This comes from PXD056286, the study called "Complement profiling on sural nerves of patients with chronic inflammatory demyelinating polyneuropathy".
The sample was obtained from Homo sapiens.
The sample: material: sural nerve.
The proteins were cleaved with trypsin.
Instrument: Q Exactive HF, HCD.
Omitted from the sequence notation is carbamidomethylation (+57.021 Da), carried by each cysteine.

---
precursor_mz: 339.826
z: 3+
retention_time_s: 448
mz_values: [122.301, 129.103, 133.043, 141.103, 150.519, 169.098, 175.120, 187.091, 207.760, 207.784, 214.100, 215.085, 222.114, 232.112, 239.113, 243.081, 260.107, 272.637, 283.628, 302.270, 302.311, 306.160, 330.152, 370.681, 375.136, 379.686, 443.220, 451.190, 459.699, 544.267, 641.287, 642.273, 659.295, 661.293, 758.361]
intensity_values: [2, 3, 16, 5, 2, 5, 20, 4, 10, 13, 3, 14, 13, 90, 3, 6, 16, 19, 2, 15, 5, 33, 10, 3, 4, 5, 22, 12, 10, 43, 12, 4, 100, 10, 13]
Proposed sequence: VCVDTHMR
Match probability: 99%
Next best: none found
Formula: C40H68N14O13S2
Monoisotopic mass: 1016.4532 Da
Explained intensity: 82%
Backbone bonds with an ion: 7 of 7
Residues the ladder does not order: none
What each peak is: immonium C(cam) = 133.04 | y(1) = 175.12 | y(3) 2+ = 222.11 | a(2) = 232.11 | int TH = 239.11 | b(2) = 260.11 | y(4) 2+ = 272.64 | y(2) = 306.16 | y(5) 2+ = 330.15 | y(6)-H2O 2+ = 370.68 | int CVD = 375.14 | y(6) 2+ = 379.69 | y(3) = 443.22 | y(7)-NH3 2+ = 451.19 | y(7) 2+ = 459.70 | y(4) = 544.27 | y(5)-H2O = 641.29 | y(5)-NH3 = 642.27 | y(5) = 659.30 | y(6) = 758.36